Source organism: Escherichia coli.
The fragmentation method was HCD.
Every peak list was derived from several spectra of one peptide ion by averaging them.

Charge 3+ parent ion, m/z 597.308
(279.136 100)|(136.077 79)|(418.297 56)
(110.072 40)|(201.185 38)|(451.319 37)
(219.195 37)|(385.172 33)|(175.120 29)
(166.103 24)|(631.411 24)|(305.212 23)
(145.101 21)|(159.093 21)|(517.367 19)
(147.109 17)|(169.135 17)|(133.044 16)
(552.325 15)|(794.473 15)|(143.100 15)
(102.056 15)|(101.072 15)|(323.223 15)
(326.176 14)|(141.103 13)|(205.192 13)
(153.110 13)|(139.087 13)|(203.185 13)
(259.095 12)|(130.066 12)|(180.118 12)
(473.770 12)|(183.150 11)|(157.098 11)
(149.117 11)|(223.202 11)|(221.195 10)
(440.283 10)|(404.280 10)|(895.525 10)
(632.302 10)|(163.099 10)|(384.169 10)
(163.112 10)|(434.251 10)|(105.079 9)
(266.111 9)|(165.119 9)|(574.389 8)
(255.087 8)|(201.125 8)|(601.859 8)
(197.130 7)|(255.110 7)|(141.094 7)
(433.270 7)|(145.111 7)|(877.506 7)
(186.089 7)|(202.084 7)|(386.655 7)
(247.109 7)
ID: (itraq8)-IVGGYTC(cam)AANSIPY
Certainty: 0.99
PTMs: an iTRAQ 8-plex tag on the N-terminus and carbamidomethylation on C7
Formula: C73[13C]7H124N19[15N]O24S
Theoretical neutral mass: 1788.9023 Da
Intensity explained: 32%
Residues whose order the peaks leave open: C7-I12, P13-Y14
Annotated peaks: 279.136 [y_2], 136.077 [immonium Y], 418.297 [b_1], 631.411 [b_4], 305.212 [cleaved tag], 517.367 [b_2], 133.044 [immonium C(cam)], 794.473 [b_5], 895.525 [b_6], 574.389 [b_3], 877.506 [b_6-H2O]